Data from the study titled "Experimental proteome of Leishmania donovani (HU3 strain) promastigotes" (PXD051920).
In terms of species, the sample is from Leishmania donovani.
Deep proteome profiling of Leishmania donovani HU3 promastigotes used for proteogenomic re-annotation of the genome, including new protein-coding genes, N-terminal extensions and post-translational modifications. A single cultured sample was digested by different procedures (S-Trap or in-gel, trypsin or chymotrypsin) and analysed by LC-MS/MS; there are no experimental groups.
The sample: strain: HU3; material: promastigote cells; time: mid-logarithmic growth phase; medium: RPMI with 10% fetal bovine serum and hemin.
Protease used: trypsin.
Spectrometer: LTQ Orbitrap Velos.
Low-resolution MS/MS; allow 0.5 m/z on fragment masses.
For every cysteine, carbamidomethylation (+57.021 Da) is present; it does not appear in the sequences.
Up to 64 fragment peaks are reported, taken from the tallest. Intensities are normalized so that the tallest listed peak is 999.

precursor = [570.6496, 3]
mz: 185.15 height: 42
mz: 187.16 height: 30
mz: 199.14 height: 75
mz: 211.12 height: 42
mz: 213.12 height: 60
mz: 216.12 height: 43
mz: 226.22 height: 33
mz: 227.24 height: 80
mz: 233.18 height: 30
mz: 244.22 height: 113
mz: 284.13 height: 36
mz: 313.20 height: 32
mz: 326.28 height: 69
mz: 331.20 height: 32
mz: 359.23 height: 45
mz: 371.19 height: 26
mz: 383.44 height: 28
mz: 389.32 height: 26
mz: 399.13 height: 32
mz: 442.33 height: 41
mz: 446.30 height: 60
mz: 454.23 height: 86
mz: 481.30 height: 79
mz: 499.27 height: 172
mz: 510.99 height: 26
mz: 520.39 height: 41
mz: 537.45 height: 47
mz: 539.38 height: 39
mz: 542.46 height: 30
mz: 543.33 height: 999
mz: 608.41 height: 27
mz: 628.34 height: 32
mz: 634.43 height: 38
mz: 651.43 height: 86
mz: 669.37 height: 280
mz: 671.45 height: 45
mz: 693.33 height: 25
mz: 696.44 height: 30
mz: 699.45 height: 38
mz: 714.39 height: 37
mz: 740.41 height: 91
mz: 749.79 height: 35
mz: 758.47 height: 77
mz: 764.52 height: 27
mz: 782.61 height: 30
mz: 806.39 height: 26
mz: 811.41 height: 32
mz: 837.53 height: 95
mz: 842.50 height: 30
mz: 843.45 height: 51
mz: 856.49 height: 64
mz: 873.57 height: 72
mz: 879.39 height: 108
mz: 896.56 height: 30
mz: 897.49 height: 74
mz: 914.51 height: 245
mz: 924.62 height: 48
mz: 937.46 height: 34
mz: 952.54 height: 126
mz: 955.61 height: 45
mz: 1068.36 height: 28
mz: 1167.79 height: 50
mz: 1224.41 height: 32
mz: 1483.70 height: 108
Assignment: VLLGATNPADSQPGTIR
Estimated confidence: 99%
Not ruled out: none
Modifications: none | Molecular formula: C73H124N22O25 | Calculated mass: 1708.9108 Da | Precursor mass error: +9.4 ppm | Matched intensity: 49% | Bond coverage: 10 of 16 | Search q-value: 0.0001 | Protein: Nucleoside diphosphate kinase (CGC20_34850, A0A3S7X5X3) | Protein positions: 88-104 | Measured neutral mass: 1708.927 Da | Order not fixed by the main ion series: V1-L2, G4-A5, T6-N7, P8-A9, T15-R17
Peak identities: y3 (389.32); y4 (446.30); y5 (543.33); y6 (671.45); y7 (758.47); y8 (873.57); b2 (213.12); b3 (326.28); b5 (454.23); b7 (669.37); b9 (837.53); b10 (952.54); b11 2+ (520.39); b6-H2O (537.45); b7-H2O (651.43); a2 (185.15); y7-H2O or y15-H2O 2+ (740.41)